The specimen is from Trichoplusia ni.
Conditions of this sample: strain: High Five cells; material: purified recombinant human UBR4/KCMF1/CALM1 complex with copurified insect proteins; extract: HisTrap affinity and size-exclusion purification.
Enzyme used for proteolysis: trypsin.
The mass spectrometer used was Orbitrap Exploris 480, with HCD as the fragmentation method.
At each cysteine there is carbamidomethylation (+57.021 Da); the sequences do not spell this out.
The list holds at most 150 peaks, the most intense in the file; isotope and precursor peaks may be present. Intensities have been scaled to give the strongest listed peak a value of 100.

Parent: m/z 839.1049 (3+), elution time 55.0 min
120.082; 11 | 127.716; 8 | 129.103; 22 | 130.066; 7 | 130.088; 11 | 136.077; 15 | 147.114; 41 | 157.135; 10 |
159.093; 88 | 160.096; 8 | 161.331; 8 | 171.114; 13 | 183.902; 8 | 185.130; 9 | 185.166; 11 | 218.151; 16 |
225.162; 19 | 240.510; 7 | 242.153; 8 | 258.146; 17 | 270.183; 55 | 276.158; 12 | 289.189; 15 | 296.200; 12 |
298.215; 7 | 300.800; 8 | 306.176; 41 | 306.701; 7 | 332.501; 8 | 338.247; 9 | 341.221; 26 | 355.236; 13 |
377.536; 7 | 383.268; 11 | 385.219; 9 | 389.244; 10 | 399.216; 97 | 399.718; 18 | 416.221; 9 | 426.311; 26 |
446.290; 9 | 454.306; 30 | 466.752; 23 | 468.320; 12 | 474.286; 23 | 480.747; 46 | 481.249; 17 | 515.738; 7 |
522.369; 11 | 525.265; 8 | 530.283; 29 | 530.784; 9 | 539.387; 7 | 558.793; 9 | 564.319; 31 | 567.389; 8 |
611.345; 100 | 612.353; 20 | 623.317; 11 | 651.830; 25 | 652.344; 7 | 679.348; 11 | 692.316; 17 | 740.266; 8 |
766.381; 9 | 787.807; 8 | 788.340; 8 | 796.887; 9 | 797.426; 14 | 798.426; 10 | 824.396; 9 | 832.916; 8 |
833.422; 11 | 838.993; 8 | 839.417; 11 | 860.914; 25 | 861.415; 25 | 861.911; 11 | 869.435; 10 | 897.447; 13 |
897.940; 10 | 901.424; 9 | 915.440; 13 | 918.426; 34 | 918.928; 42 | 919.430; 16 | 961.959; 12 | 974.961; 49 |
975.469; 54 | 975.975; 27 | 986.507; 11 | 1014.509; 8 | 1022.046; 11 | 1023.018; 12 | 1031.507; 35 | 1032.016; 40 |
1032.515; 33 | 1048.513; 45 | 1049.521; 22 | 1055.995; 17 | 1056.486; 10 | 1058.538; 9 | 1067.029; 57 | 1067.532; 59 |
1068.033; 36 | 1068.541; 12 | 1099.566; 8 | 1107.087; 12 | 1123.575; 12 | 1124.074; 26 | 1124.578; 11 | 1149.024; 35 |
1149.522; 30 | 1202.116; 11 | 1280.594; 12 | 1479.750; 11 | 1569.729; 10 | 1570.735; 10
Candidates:
* LGVLALLDEQCRVPQGSDAGFAAK - 0.99
PTMs: only the fixed ones
Calculated mass: 2514.2901 Da
Intensity explained: 45%
Bonds covered: 15 of 23
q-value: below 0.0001
From protein: Unconventional myosin-Va isoform X1 (LOC113499869, A0A7E5W6V9)
Residues: 508-531
Species: Trichoplusia ni
Observed mass: 2514.293 Da
Peak assignments: [(120.082, "imm F"), (129.103, "y1-H2O"), (130.088, "y1-NH3"), (147.114, "y1"), (171.114, "b2"), (218.151, "y2"), (270.183, "b3"), (289.189, "y3"), (298.215, "internal-LAL"), (341.221, "internal-GVLA"), (383.268, "b4"), (426.311, "a5"), (454.306, "b5"), (564.319, "y6"), (567.389, "b6"), (652.344, "y13²⁺"), (679.348, "y7"), (766.381, "y8"), (860.914, "y16²⁺"), (861.415, "y16²⁺+i"), (861.911, "y16²⁺+2i"), (918.426, "y17²⁺"), (918.928, "y17²⁺+i"), (919.430, "y17²⁺+2i"), (974.961, "y18²⁺"), (975.469, "y18²⁺+i"), (975.975, "y18²⁺+2i"), (1031.507, "y19²⁺"), (1032.016, "y19²⁺+i"), (1032.515, "y19²⁺+2i"), (1048.513, "y11"), (1049.521, "y11+i"), (1067.029, "y20²⁺"), (1067.532, "y20²⁺+i"), (1068.033, "y20²⁺+2i"), (1068.541, "y20²⁺+3i"), (1123.575, "y21²⁺"), (1124.074, "y21²⁺+i"), (1124.578, "y21²⁺+2i")]